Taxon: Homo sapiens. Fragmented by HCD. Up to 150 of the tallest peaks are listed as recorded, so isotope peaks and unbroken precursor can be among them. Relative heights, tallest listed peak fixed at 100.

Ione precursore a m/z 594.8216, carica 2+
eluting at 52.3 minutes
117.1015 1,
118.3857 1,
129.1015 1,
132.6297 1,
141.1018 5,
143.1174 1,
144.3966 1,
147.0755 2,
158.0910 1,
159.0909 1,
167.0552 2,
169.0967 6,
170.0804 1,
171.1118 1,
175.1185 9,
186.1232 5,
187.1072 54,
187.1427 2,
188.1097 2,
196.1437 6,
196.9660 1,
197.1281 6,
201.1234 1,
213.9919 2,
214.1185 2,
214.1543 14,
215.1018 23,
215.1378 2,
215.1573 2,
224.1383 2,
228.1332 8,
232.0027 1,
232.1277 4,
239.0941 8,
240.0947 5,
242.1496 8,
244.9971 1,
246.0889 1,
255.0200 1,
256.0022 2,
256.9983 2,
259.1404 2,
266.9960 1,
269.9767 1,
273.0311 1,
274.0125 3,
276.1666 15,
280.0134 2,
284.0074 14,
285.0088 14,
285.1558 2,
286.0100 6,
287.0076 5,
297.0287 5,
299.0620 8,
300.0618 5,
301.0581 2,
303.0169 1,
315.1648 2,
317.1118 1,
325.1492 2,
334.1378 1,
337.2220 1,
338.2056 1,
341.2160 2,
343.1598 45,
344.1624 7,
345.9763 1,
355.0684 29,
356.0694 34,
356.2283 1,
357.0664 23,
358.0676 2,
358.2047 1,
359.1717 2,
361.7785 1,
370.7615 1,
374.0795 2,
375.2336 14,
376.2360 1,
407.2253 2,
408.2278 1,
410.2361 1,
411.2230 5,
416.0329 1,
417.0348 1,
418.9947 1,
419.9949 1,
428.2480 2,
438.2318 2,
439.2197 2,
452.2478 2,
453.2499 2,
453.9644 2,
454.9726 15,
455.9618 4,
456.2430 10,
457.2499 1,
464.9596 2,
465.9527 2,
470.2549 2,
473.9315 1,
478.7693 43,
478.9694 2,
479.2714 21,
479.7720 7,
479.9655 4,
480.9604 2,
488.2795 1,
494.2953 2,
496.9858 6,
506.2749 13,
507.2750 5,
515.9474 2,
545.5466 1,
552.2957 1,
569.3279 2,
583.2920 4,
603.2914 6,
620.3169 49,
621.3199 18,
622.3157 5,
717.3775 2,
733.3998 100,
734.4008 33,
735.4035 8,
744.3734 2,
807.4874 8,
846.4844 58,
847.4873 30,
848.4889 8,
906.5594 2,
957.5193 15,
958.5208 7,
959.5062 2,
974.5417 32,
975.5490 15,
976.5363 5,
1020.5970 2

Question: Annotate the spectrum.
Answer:
175.1185,y1 +R
276.1666,y2 +T
375.2336,y3 +V
506.2749,y4 +M
620.3169,y5 +N
733.3998,y6 +L
846.4844,y7 +I
974.5417,y8 +Q
215.1018,b2 +N[Deamidated]V
343.1598,b3 +Q
456.2430,b4 +I
569.3279,b5 +L
158.0910,y1-NH3
259.1404,y2-NH3
358.2047,y3-NH3
603.2914,y5-NH3
957.5193,y8-NH3
478.7693,y8-H2O++
325.1492,b3-H2O
438.2318,b4-H2O
439.2197,b4-NH3
552.2957,b5-NH3
187.1072,a2
315.1648,a3
428.2480,a4
201.1234,internal-VT
214.1543,internal-QI-CO
228.1332,internal-VQ
242.1496,internal-QI
246.0889,internal-NM
341.2160,internal-VQI
359.1717,internal-LNM
188.1097,a2 13C
215.1573,internal-QI-CO 13C
344.1624,b3 13C
376.2360,y3 13C
457.2499,b4 13C
479.2714,y8-H2O++ 13C
479.7720,y8-H2O++ 13C2
507.2750,y4 13C
621.3199,y5 13C
734.4008,y6 13C
735.4035,y6 13C2
847.4873,y7 13C
848.4889,y7 13C2
958.5208,y8-NH3 13C
975.5490,y8 13C

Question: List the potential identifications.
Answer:
- N[Deamidated]VQILNMVTR, probability 99%

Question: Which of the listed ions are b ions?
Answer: b2, b3, b4 and b5.

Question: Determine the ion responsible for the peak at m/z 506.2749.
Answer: m/z 506.2749 = y4; the last 4 residues (MVTR), charge 1+.

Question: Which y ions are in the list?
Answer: y1, y2, y3, y4, y5, y6, y7 and y8.